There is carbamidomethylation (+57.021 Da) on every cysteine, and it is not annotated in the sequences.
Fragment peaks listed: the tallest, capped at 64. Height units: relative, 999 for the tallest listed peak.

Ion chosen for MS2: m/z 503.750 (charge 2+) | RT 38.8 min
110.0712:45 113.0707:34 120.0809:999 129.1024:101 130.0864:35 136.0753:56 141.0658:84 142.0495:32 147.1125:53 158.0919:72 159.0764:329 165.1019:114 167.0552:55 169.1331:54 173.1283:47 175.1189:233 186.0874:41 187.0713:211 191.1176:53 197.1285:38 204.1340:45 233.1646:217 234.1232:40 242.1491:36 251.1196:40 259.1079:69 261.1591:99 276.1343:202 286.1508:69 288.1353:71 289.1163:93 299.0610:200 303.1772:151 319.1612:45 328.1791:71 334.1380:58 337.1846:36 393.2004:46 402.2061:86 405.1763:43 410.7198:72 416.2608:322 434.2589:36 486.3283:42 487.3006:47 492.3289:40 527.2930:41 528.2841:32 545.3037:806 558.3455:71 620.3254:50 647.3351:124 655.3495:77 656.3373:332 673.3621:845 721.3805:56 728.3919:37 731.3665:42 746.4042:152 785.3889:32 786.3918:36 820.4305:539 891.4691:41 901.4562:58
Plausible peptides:
#1 N(+0.98)AFQELQR, probability 0.99
Monoisotopic mass: 1005.4880 Da
Intensity explained: 68%
Backbone bonds with an ion: 7 of 7
Protein match: Disintegrin and metalloproteinase domain-containing protein 33 (ADAM33, Q9BZ11)
Position in protein: 645-652
Protein's organism: Homo sapiens
Measured neutral mass: 1005.485 Da
Order not shown by the fragments: none
Peak labels: [(175.12, "y1"), (303.18, "y2"), (416.26, "y3"), (545.30, "y4"), (673.36, "y5"), (337.18, "y5++"), (820.43, "y6"), (410.72, "y6++"), (891.47, "y7"), (187.07, "b2"), (334.14, "b3"), (158.09, "y1-NH3"), (286.15, "y2-NH3"), (527.29, "y4-H2O"), (655.35, "y5-H2O"), (656.34, "y5-NH3"), (328.18, "y5-H2O++"), (402.21, "y6-NH3++"), (159.08, "a2"), (242.15, "int LQ"), (276.13, "int FQ"), (405.18, "int FQE"), (120.08, "imm F")]

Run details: Species: Homo sapiens. Proteins were cut into peptides with trypsin. Fragmentation mode: HCD.